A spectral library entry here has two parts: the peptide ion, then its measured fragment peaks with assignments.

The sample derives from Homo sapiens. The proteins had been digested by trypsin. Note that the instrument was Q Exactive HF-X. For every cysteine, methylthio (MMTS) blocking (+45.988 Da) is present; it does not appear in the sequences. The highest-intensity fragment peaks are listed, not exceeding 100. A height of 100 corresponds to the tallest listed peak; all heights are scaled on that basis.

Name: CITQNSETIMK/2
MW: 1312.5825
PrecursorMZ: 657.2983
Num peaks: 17
118.24 12
147.11 12 y1
153.37 13
186.12 30
227.52 28
227.54 82
230.11 16 internal TQ
235.09 100 a2
263.09 35 b2
492.28 14 y4
632.12 13
648.29 17 precursor-H2O^2
708.35 20 y6
822.40 48 y7
937.50 24
1051.50 46 y9
1100.56 19
Est. probability: 99%

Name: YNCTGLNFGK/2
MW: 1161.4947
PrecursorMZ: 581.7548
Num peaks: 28
120.08 7 immonium F
129.10 6 y1-H2O
136.08 100 immonium Y
141.53 5
144.46 6
149.46 6
227.37 6
227.39 55
233.09 8
246.43 6
261.09 9 b2-NH3
278.11 19 b2
299.14 29
327.13 16
351.20 8 y3
355.16 5
404.22 6
465.25 7 y4
468.24 7
497.39 6
635.35 15 y6
664.32 9
666.31 7
736.40 11 y7
764.40 11
834.42 12
835.43 38
885.40 12 y8
Est. probability: 99%